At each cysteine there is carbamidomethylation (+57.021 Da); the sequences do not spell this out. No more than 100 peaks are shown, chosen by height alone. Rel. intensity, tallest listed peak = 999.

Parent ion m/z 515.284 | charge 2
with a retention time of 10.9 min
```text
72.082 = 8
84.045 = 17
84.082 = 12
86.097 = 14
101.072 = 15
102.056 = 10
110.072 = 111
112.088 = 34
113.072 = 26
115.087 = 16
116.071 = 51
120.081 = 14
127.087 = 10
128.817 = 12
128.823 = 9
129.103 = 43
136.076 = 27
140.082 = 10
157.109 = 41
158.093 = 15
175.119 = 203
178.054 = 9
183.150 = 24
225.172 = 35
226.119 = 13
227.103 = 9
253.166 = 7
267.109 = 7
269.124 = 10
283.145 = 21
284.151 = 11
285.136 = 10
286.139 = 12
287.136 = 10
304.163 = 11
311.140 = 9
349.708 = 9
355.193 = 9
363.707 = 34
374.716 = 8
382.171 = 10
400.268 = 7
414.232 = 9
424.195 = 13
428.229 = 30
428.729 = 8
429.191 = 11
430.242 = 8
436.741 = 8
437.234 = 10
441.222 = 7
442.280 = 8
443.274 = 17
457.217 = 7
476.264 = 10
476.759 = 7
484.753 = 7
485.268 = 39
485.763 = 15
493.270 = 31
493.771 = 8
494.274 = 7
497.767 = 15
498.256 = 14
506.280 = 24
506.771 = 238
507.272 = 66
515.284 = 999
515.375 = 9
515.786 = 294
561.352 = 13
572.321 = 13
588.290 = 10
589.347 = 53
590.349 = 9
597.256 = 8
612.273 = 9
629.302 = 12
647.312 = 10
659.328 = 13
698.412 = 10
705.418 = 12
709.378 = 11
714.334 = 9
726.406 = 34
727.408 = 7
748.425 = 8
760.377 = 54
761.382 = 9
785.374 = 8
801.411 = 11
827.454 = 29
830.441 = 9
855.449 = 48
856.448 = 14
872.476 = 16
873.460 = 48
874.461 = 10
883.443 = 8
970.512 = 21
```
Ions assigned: {"515.284": "precursor++", "515.786": "precursor++ isotope", "506.771": "precursor-NH3++", "175.119": "y1", "110.072": "immonium H", "507.272": "precursor-NH3++ isotope", "760.377": "y6", "589.347": "b5", "873.460": "y7", "855.449": "b7", "157.109": "y1-H2O", "363.707": "b6++", "726.406": "b6", "112.088": "immonium R-NH3", "428.229": "b7++", "827.454": "a7", "506.280": "precursor-H2O++", "84.045": "immonium E-H2O", "158.093": "y1-NH3", "120.081": "immonium F", "856.448": "b7 isotope", "86.097": "immonium L/I", "572.321": "b5-NH3", "561.352": "a5", "424.195": "y3-NH3", "659.328": "y5", "286.139": "y4-NH3++", "709.378": "b6-NH3", "304.163": "y2", "698.412": "a6", "588.290": "y4", "437.234": "y7++", "874.461": "y7 isotope", "287.136": "y2-NH3", "102.056": "immonium E", "285.136": "FH internal", "590.349": "b5 isotope", "761.382": "y6 isotope", "355.193": "b6-NH3++", "428.729": "b7++ isotope", "442.280": "b4", "727.408": "b6 isotope", "457.217": "TAFH internal", "253.166": "b2-NH3", "441.222": "y3", "267.109": "HE internal"}
Match: RITAFHER
Certainty: secure, 99%
Alternative assignments: -
Modified residues: none
Molecular formula: C45H72N16O12
Intensity explained: 78%
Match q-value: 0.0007
From protein: Histidinol dehydrogenase (hisD, A0A0S4KP49)
Location: 93-100
Precursor neutral mass: 1028.553 Da
Stretches of unproven order: none

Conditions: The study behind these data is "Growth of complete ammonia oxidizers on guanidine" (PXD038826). Organism: Candidatus Nitrospira inopinata. Peptides were produced with trypsin as the protease. The spectra come from Q Exactive HF, and fragmentation was by HCD.